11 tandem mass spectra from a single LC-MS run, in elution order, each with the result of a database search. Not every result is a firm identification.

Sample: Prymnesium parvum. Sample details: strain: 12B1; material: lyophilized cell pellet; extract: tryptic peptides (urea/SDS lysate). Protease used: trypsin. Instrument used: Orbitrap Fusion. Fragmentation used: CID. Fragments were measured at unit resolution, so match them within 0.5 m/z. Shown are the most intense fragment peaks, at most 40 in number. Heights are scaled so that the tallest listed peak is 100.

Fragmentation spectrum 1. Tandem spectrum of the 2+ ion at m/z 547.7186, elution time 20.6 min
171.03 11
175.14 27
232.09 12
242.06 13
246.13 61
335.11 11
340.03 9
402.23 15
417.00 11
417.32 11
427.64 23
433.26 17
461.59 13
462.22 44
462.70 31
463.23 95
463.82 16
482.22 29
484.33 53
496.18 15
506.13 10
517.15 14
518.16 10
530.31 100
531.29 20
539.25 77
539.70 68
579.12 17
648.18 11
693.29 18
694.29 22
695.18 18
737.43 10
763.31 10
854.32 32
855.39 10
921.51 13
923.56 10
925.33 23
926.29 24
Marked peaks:
b2: 171.03
y1: 175.14
b3: 242.06
y2: 335.11
b4: 402.23
y8²⁺: 462.70
y4: 463.23
b5: 517.15
precursor-NH3²⁺: 539.70
y6: 693.29
ID: GLAC[Carbamidomethyl]DDGAC[Carbamidomethyl]R
Estimated confidence: confident

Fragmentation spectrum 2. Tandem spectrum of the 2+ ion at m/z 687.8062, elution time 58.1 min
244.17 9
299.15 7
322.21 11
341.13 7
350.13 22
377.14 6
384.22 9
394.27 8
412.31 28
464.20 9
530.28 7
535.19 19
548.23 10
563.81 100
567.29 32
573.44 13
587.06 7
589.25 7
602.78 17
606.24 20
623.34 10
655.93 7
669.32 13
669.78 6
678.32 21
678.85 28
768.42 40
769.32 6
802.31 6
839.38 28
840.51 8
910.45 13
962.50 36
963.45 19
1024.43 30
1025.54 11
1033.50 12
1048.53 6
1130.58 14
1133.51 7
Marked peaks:
a2: 322.21
b2: 350.13
b3: 464.20
y6-H2O: 530.28
b4: 535.19
y6: 548.23
b5-NH3: 589.25
b5: 606.24
precursor-H2O²⁺: 678.32
y8: 768.42
y8 isotope: 769.32
y9: 839.38
y9 isotope: 840.51
y10: 910.45
y11: 1024.43
y11 isotope: 1025.54
ID: YWNAAGYDASGAK as its M+1 isotope
Estimated confidence: fairly confident

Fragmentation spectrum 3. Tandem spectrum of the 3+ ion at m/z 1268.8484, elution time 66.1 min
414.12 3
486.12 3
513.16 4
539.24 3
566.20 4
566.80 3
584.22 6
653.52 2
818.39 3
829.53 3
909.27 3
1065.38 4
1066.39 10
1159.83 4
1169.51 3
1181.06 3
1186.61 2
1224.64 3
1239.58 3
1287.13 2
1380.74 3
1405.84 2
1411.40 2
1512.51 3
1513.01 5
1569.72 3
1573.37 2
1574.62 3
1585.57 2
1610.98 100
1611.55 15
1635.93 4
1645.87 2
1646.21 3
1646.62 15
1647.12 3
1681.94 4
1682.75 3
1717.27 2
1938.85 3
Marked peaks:
b6: 513.16
b7-H2O: 566.20
b7: 584.22
y26²⁺: 1512.51
y28²⁺: 1610.98
y29²⁺: 1646.62
y30²⁺: 1681.94
y31²⁺: 1717.27
ID: AVEAAAAPVPGAEEEDDEDEDEDEDEEGEVEEKEK as its M+1 isotope
Estimated confidence: tentative

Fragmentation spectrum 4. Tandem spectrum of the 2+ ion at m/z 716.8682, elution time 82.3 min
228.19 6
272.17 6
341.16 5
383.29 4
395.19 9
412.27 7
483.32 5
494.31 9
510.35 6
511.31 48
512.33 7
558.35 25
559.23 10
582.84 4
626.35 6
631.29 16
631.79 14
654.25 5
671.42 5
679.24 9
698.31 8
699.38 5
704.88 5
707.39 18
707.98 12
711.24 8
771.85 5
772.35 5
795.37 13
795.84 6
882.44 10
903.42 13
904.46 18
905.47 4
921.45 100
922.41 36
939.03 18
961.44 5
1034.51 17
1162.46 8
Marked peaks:
a5: 483.32
b5-NH3: 494.31
b5: 511.31
b5 isotope: 512.33
y11²⁺: 631.29
y5: 654.25
precursor-H2O²⁺: 707.39
y6: 711.24
y8-H2O: 903.42
y8-NH3: 904.46
y8-NH3 isotope: 905.47
y8: 921.45
y8 isotope: 922.41
y9: 1034.51
y10: 1162.46
ID: AVVQLPLGSC[Carbamidomethyl]EMK as its M+1 isotope
Estimated confidence: confident

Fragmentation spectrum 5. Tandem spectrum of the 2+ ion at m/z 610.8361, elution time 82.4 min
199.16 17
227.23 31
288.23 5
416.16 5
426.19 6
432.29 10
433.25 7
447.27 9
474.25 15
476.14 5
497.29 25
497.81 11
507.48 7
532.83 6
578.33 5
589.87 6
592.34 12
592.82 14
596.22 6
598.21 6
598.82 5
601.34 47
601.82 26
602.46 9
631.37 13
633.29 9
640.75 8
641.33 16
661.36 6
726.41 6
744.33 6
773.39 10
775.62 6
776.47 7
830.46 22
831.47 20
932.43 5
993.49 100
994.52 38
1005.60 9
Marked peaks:
a2: 199.16
b2: 227.23
y2: 288.23
b4: 447.27
y4: 474.25
y9²⁺: 497.29
precursor-H2O²⁺: 601.34
b6: 633.29
y7: 773.39
y8: 830.46
b9: 932.43
y9: 993.49
y9 isotope: 994.52
ID: IIYGGELGELR as its M+1 isotope
Estimated confidence: confident

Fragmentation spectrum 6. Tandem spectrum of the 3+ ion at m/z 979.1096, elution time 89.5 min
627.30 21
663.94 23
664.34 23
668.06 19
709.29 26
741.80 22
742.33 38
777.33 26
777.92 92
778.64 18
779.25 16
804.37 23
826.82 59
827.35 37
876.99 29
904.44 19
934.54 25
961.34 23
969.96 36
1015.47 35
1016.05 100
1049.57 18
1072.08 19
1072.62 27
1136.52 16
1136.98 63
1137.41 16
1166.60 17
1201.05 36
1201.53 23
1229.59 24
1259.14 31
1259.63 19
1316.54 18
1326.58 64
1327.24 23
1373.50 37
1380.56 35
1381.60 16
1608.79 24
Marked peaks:
y12²⁺: 664.34
y13²⁺: 742.33
y14²⁺: 777.92
b14²⁺: 804.37
y15²⁺: 827.35
y16²⁺: 876.99
b8: 904.44
y17²⁺: 934.54
y18²⁺: 1016.05
y19²⁺: 1072.62
y20²⁺: 1136.98
y21²⁺: 1201.53
y22²⁺: 1259.14
y23²⁺: 1316.54
y24²⁺: 1373.50
b12 or b25²⁺: 1380.56
ID: TSDNDEELYDVVARPISSN[Deamidated]YQAGM[Oxidation]SR as its M+1 isotope
Estimated confidence: tentative
Close rivals: TSDNDEELYDVVARPISSNYQAGM[Oxidation]SR as its M+2 isotope - doubtful; TSDNDEELYDVVARPISSNYQ[Deamidated]AGM[Oxidation]SR as its M+1 isotope - doubtful; TSDNDEELYDVVARP[Oxidation]ISSNYQAGMSR as its M+2 isotope - doubtful

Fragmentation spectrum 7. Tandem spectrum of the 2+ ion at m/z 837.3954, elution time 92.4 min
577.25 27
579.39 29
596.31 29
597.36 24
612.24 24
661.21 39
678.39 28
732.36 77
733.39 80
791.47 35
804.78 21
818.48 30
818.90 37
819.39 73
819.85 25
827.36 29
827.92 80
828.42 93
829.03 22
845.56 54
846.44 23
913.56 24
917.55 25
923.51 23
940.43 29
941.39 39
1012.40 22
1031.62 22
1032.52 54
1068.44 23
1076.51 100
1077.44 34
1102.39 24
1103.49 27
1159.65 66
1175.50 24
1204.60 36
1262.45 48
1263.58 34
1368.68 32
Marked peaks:
y5: 596.31
precursor-H2O²⁺: 827.92
y8: 913.56
y9: 1076.51
y10: 1175.50
y11: 1262.45
y11 isotope: 1263.58
ID: SPLLSVYADMSTTC[Carbamidomethyl]K as its M+1 isotope
Estimated confidence: fairly confident

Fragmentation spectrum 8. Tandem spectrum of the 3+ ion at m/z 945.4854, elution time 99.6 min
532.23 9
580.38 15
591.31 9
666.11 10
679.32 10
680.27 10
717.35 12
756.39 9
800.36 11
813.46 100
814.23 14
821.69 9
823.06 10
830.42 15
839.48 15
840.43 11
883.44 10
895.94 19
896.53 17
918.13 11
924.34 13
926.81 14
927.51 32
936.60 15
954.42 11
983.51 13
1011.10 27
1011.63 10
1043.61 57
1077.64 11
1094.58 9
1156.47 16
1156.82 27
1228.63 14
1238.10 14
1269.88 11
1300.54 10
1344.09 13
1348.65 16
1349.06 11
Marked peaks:
y7: 813.46
b14-H2O²⁺: 830.42
b14²⁺: 839.48
b15²⁺: 895.94
b17²⁺: 1011.10
y9: 1043.61
y18²⁺: 1077.64
y10: 1156.82
y11: 1269.88
b11: 1300.54
b23²⁺: 1344.09
ID: VELKPLTEQDM[Oxidation]YTILTEPENNLVK as its M+1 isotope
Estimated confidence: leaning
Close rivals: VELKP[Oxidation]LTEQDMYTILTEPENNLVK as its M+1 isotope - doubtful
Same sequence; the site is what is uncertain.

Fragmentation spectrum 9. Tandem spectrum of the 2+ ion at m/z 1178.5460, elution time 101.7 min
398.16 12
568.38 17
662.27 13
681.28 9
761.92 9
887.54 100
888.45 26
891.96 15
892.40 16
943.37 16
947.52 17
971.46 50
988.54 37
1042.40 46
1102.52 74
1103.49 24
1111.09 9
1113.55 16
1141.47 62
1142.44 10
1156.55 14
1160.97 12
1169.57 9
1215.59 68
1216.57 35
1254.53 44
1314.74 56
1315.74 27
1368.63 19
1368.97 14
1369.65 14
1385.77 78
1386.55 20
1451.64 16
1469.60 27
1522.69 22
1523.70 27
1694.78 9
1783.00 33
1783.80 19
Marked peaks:
y5: 662.27
y14²⁺: 761.92
y8: 887.54
y8 isotope: 888.45
y16²⁺: 892.40
a9: 943.37
b9: 971.46
y9: 988.54
b10: 1042.40
y10: 1102.52
y10 isotope: 1103.49
b11: 1141.47
b11 isotope: 1142.44
precursor-H2O²⁺: 1169.57
y11: 1215.59
y11 isotope: 1216.57
b12: 1254.53
y12: 1314.74
y12 isotope: 1315.74
b13: 1368.63
y13: 1385.77
b14-H2O: 1451.64
b14: 1469.60
y14: 1522.69
b17: 1694.78
y16: 1783.00
ID: C[Pyro-carbamidomethyl]GGSTQPYHAVINTPGAGWMIR
Estimated confidence: doubtful

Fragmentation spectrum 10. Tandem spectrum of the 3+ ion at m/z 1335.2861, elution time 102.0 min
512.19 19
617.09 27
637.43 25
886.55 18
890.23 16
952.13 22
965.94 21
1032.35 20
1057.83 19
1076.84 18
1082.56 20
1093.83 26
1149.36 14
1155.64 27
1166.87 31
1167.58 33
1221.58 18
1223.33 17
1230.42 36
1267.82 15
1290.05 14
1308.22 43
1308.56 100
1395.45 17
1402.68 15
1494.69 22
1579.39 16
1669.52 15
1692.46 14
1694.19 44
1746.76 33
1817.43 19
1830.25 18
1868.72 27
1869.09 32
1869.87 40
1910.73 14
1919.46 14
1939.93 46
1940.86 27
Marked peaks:
b6: 512.19
y5: 617.09
b10: 886.55
y8: 890.23
y20²⁺: 1032.35
y22²⁺: 1155.64
y12: 1308.56
y13: 1395.45
y27²⁺: 1402.68
y29²⁺: 1494.69
y15: 1579.39
y32²⁺: 1669.52
b35²⁺: 1694.19
y34²⁺: 1746.76
y36²⁺: 1817.43
b20: 1939.93
b20 isotope: 1940.86
ID: AQVAAAGPGYEPSPPNSVFVSPQGDALSPSFSDSAPDTER as its M+1 isotope
Estimated confidence: fairly confident

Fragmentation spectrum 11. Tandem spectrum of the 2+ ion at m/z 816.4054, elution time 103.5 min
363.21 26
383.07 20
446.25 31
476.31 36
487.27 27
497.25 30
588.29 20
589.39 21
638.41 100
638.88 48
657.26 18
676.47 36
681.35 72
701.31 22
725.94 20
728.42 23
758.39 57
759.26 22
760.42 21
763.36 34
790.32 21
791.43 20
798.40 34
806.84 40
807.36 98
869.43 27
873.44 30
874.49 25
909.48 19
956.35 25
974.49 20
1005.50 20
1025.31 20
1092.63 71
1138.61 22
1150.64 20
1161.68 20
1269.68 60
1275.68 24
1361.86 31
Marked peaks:
y3: 363.21
y4: 476.31
y5: 589.39
y6: 676.47
y13²⁺: 681.35
y7: 763.36
precursor-H2O²⁺: 807.36
b8: 869.43
b9: 956.35
y9: 1005.50
y10: 1092.63
b11-H2O: 1138.61
b12: 1269.68
y13: 1361.86
ID: [Formyl]-NQPTASELSSIIESK
Estimated confidence: fairly confident